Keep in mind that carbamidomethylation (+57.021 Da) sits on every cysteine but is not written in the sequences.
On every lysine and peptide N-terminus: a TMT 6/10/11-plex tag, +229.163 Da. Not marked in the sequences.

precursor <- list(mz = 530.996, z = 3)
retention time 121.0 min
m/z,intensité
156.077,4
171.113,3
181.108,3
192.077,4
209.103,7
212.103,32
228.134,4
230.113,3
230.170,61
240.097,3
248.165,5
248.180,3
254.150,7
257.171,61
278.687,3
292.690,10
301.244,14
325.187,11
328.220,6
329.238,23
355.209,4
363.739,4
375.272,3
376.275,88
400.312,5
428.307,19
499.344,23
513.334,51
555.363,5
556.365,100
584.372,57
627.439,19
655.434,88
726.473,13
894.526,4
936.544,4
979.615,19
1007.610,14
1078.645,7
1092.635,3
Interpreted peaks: y1 at 376.275; y2 at 513.334; y2++ at 257.171; y3 at 584.372; y3++ at 292.690; y7 at 936.544; y9 at 1092.635; b1 at 329.238; b2 at 428.307; b3 at 499.344; b4 at 556.365; b5 at 655.434; b6 at 726.473; b8 at 894.526; b9 at 1007.610; b10 at 1078.645; a1 at 301.244; a2 at 400.312; a5 at 627.439; a9 at 979.615; VA internal at 171.113; AH-CO internal at 181.108; AH internal at 209.103; VAG internal at 228.134; AN(-nh3)A internal at 240.097; tag ion at 230.170
Call: VVAGVAN(-nh3)ALAHK
How sure: leaning, 75%
Measured neutral mass: 1589.966 Da

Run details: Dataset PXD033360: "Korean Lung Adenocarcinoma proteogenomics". Organism: Homo sapiens. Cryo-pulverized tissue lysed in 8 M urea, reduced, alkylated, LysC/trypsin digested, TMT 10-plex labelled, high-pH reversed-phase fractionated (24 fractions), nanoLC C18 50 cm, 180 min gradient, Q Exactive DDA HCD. Conditions of this sample: material: lung tissue; clinical group: never-smoker lung adenocarcinoma without EGFR or ALK alteration; extract: tryptic peptides, high-pH reversed-phase fraction, global proteome; fraction: 2. Cleaved with trypsin. Tandem mass spectra were obtained on Q Exactive by means of HCD fragmentation.